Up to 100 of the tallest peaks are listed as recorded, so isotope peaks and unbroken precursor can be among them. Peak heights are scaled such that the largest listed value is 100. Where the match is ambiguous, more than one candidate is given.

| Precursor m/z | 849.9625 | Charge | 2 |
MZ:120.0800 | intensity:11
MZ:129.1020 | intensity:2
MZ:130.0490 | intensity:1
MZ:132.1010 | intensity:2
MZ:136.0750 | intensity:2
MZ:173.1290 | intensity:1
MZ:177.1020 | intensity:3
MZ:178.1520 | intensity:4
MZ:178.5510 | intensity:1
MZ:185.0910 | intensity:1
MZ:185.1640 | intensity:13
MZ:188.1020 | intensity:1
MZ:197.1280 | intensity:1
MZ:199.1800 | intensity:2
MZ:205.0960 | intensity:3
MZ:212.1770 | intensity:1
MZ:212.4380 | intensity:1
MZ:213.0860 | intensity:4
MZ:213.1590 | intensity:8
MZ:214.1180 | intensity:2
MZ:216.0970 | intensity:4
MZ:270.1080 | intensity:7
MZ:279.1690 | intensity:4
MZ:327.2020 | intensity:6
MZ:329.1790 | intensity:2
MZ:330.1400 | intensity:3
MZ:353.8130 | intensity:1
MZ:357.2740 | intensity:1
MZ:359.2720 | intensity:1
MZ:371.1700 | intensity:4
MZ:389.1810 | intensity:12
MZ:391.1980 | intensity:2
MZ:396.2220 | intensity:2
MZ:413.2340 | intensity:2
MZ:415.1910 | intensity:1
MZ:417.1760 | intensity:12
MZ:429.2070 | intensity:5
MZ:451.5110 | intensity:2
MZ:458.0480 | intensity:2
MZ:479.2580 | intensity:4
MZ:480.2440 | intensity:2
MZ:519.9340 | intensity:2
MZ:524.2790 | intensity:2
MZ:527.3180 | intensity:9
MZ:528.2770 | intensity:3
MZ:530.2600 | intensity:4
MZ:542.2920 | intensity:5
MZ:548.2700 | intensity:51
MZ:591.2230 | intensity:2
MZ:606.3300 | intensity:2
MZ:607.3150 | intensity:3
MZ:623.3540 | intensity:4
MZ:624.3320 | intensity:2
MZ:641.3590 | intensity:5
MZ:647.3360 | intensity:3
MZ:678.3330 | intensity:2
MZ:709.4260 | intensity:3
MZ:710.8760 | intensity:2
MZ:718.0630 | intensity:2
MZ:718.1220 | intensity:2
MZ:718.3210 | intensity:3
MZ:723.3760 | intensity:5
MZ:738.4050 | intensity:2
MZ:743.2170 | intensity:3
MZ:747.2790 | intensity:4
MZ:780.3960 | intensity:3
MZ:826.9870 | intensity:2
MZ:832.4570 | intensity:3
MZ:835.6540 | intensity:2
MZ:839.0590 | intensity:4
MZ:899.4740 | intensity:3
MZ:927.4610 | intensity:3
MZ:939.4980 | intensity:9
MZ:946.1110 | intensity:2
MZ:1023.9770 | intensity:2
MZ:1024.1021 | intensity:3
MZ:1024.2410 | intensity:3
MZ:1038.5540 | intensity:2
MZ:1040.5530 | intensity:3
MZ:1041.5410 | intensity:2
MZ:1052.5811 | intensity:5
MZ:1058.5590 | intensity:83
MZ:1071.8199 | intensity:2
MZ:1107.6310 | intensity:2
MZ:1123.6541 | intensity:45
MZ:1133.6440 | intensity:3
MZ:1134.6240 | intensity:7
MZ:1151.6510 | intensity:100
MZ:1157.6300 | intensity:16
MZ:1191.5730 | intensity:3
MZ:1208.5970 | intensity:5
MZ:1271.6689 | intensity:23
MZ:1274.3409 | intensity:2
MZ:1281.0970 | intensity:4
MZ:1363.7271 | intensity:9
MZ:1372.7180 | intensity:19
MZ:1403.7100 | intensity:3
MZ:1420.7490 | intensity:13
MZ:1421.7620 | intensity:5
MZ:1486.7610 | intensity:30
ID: IVNTNVPRASVPDGFL (0.99)
Modifications: none
Monoisotopic mass: 1697.9101 Da
Error: +0.2 ppm
Share of listed intensity explained: 77%
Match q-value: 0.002
Protein: Macrophage migration inhibitory factor (MIF, P14174)
Measured neutral mass: 1697.910 Da
What each peak is: imm(F) at 120.0800 | y1 at 132.1010 | int GF-CO at 177.1020 | int PD-CO at 185.0910 | a2 at 185.1640 | int NT-CO at 188.1020 | int VP at 197.1280 | int GF at 205.0960 | int PD at 213.0860 | b2 at 213.1590 | int VN at 214.1180 | int NT at 216.0970 | int PDG at 270.1080 | y2 at 279.1690 | b3 at 327.2020 | int NTN at 330.1400 | int PDGF at 417.1760 | int VNTN at 429.2070 | b5-H2O at 524.2790 | y5-H2O at 530.2600 | b5 at 542.2920 | y5 at 548.2700 | b6-H2O at 623.3540 | b6-NH3 at 624.3320 | b6 at 641.3590 | y6 at 647.3360 | b14++ at 710.8760 | b7 at 738.4050 | y10-H2O at 1040.5530 | y10-NH3 at 1041.5410 | b10 at 1052.5811 | y10 at 1058.5590 | a11 at 1123.6541 | b11-H2O at 1133.6440 | b11-NH3 at 1134.6240 | b11 at 1151.6510 | y11 at 1157.6300 | y12 at 1271.6689 | b13 at 1363.7271 | y13 at 1372.7180 | b14-NH3 at 1403.7100 | b14 at 1420.7490 | b14 isotope at 1421.7620 | y14 at 1486.7610

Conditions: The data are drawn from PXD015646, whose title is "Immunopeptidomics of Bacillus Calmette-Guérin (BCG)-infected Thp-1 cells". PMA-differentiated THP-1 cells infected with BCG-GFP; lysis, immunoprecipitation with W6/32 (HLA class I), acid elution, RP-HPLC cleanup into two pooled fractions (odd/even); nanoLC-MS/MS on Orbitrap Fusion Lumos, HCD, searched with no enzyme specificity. Sample conditions: organism: Homo sapiens infected with Mycobacterium bovis BCG; strain: THP-1; material: macrophage-like cells (PMA-differentiated); treatment: infection with BCG-GFP; extract: HLA class I-bound peptides (W6/32 immunoprecipitation); fraction: pooled odd HPLC fractions. A protease was not used on the sample before the peptides were measured. Instrument of acquisition: Orbitrap Fusion Lumos.